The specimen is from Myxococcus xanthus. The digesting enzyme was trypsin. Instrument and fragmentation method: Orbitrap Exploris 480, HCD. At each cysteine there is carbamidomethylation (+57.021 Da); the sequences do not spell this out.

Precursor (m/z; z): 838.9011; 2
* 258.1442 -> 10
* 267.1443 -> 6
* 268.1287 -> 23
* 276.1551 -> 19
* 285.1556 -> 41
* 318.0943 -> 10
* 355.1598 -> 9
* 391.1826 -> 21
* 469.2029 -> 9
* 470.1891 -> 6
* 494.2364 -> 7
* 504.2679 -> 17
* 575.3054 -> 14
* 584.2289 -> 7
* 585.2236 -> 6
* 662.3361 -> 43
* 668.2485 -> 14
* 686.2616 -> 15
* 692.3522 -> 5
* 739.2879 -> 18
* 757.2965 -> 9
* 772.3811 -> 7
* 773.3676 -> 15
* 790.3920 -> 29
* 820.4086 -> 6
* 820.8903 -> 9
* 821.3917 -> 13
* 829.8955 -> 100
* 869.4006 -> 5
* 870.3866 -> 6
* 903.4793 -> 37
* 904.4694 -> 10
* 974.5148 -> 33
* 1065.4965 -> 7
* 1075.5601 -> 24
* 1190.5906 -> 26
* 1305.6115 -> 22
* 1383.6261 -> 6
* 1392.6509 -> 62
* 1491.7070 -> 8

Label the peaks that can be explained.
276.16 y2
391.18 y3
504.27 y4
575.31 y5
662.34 y6
790.39 y7
903.48 y8
974.51 y9
1075.56 y10
1190.59 y11
1305.61 y12
1392.65 y13
1491.71 y14
285.16 b3
258.14 y2-18
772.38 y7-18
773.37 y7-17
267.14 b3-18
268.13 b3-17
355.16 b4-17
469.20 b5-18
470.19 b5-17
584.23 b6-18
686.26 b7-17
757.30 b8-17
869.40 b9-18
870.39 b9-17
829.90 precursor-18^2
318.09 int(SDD)

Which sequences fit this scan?
QGVSDDTALQSALDEK, probability 99%

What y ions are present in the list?
y2, y3, y4, y5, y6, y7, y8, y9, y10, y11, y12, y13 and y14.